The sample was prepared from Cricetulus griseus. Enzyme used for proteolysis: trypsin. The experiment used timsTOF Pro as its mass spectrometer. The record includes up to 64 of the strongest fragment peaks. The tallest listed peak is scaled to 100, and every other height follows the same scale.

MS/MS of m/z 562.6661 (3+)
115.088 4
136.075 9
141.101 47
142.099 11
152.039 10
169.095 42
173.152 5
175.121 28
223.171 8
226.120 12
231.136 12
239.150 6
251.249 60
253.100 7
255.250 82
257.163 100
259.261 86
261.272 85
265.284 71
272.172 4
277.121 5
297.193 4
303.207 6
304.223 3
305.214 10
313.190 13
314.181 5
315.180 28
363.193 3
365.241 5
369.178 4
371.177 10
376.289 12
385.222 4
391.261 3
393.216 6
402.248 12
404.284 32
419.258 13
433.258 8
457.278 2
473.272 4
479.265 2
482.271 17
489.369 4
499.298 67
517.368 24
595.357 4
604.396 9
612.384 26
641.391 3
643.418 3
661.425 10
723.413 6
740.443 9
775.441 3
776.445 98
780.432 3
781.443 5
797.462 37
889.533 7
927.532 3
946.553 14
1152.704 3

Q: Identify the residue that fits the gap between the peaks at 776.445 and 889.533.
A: Difference 113.088, in line with leucine or isoleucine (L/I) (residue mass 113.084).

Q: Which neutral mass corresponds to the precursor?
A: It is 1684.976 Da, since (m/z − 1.00728) × 3 gives that value.

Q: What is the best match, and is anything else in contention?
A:
* [+304.2071]-VLSGDLGQLPAGVR | confident

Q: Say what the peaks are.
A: y1+ = 175.121; internal-PAG = 226.120; y2-NH3+ = 257.163; intact tag = 305.214; y3-NH3+ = 314.181; a1+ = 376.289; y4-NH3+ = 385.222; y4+ = 402.248; b1+ = 404.284; y5-NH3+ = 482.271; a2+ = 489.369; y5+ = 499.298; b2+ = 517.368; y6-NH3+ = 595.357; b3+ = 604.396; y6+ = 612.384; b4-H2O+ = 643.418; b4+ = 661.425; y7-NH3+ = 723.413; y7+ = 740.443; b5+ = 776.445; y8-NH3+ = 780.432; y8+ = 797.462; b6+ = 889.533; b7+ = 946.553